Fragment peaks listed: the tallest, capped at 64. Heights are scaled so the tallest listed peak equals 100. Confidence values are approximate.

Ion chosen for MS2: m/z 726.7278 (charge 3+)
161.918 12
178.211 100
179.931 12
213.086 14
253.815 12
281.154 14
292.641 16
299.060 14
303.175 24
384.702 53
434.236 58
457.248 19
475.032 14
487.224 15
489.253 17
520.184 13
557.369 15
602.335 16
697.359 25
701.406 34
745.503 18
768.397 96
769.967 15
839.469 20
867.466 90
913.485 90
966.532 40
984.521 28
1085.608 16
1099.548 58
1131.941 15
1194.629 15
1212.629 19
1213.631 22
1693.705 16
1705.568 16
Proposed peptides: {"RDASGPLAVVLDAPDVLWAGR": 0.99}
Modifications: none
Molecular formula: C97H156N28O29
Monoisotopic mass: 2177.1593 Da
Mass error: +1.0 ppm
Share of listed intensity explained: 70%
Protein match: Fatty acid synthase (MSMEI_4637, I7GCU8)
Residues: 941-961
Neutral mass: 2177.162 Da
Order taken from the database: R1-G5, P14-D15, A19-R21
Peak labels:
- 213.086: int. PD
- 292.641: b6^2
- 303.175: y3
- 384.702: b8^2
- 434.236: b9^2
- 457.248: y8^2
- 487.224: b5
- 489.253: y4
- 602.335: y5
- 697.359: b7
- 701.406: y6
- 768.397: b8
- 839.469: a9
- 867.466: b9
- 913.485: y8
- 966.532: b10
- 984.521: y9
- 1099.548: y10
- 1212.629: y11
- 1213.631: y11 iso1

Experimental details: The sample analysed here came from Mycolicibacterium smegmatis. Digestion was done with trypsin. Mass spectrometer Orbitrap Fusion Lumos, fragmentation HCD.